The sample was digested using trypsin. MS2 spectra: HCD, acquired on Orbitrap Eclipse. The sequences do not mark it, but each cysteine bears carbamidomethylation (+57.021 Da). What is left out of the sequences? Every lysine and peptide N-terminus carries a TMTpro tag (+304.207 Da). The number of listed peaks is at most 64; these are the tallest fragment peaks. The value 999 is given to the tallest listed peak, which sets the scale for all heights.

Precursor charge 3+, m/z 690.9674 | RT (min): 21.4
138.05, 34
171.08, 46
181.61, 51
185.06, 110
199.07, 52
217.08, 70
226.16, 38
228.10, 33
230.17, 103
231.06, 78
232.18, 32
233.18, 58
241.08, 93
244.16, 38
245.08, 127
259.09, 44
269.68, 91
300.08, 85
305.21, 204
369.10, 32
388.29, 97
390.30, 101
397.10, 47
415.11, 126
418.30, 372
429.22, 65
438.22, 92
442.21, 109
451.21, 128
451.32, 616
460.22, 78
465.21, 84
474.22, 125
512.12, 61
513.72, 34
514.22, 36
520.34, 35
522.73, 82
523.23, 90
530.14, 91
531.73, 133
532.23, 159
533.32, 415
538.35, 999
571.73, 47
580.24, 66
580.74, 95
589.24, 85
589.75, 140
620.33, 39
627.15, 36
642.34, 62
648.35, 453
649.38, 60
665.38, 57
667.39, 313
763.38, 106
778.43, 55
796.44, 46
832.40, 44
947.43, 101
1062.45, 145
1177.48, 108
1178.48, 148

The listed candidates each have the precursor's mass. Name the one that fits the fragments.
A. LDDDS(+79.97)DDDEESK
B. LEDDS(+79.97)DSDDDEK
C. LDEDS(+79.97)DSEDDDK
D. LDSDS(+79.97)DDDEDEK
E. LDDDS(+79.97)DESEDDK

A, that is, LDDDS(+79.97)DDDEESK. Series b and y, matched ions: 10 for A, 3 for B, 4 for C, 4 for D and 6 for E.

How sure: 99%
Labelled peaks: y1+ at 451.32, y1++ at 226.16, y2+ at 538.35, y2++ at 269.68, y3+ at 667.39, y4+ at 796.44, b1+ at 418.30, b2+ at 533.32, b3+ at 648.35, b4+ at 763.38, y2-H2O+ at 520.34, y3-H2O+ at 649.38, y4-H2O+ at 778.43, b5-H3PO4+ at 832.40, b6-H3PO4+ at 947.43, b7-H3PO4+ at 1062.45, b8-H3PO4+ at 1177.48, a1+ at 390.30, internal ES-H2O at 199.07, internal ES at 217.08, internal DD at 231.06, internal EE-H2O at 241.08, internal DE at 245.08, internal EE at 259.09, whole tag at 305.21, b8-H3PO4+ M+1 at 1178.48